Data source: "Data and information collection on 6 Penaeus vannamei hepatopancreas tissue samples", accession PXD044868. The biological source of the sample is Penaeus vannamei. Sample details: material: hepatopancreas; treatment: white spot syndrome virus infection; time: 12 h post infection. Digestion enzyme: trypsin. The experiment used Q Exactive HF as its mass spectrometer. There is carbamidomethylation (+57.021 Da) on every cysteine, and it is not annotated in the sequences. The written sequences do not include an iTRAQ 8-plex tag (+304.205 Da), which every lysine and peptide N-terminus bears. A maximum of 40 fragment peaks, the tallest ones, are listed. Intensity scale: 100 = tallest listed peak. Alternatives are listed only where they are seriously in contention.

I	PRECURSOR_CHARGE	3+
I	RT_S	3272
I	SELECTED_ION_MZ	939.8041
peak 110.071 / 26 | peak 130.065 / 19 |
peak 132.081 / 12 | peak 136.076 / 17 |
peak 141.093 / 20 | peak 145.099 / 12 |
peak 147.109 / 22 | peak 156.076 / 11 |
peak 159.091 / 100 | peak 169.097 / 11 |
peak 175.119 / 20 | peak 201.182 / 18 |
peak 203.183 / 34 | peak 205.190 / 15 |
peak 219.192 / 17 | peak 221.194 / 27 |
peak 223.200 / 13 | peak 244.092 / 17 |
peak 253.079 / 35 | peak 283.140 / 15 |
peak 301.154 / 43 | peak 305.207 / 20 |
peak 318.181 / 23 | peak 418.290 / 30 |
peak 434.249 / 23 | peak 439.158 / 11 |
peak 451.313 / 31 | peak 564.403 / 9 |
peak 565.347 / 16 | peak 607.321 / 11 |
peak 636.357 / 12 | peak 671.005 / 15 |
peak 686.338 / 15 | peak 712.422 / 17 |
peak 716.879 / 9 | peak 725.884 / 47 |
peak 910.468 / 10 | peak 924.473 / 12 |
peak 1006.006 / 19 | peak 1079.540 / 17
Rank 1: EHDSGTSKPGGWYFVNEWL
Reliability: 0.90
Modified residues: only the fixed ones
Formula: C116[13C]14H185N31[15N]2O37
Theoretical neutral mass: 2816.4020 Da
Explained intensity: 36%
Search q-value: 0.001
From protein: Peptidase M28 domain-containing protein (C7M84_012066, A0A423SZU1)
Location: 167-185
Neutral mass: 2816.390 Da
Explained peaks: 318.181 [y_2] | 434.249 [b_1] | 686.338 [b_3] | 725.884 [b_8++] | 924.473 [b_12++] | 1006.006 [b_13++] | 1079.540 [b_14++] | 716.879 [b_8-H2O++] | 110.071 [imm. H] | 136.076 [imm. Y] | 159.091 [imm. W]